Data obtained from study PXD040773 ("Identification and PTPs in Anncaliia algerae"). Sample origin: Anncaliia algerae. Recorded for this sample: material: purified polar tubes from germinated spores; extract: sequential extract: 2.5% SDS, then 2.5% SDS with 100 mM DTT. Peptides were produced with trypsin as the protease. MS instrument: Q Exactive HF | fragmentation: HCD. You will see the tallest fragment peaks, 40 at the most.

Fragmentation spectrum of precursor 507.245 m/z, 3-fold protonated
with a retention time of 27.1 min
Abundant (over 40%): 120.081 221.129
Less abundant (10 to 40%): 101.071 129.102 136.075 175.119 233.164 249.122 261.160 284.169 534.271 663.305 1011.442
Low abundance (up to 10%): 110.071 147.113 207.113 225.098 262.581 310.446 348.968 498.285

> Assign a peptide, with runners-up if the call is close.
TFIFSNFEYSHK
Confidence: 99%
Not ruled out: nothing close

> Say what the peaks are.
147.113 y1; 284.169 y2; 534.271 y4; 663.305 y5; 1011.442 y8; 249.122 b2; 129.102 y1-H2O; 221.129 a2; 225.098 SH internal; 233.164 FI-CO internal; 261.160 FI internal; 110.071 imm. H; 120.081 imm. F; 136.075 imm. Y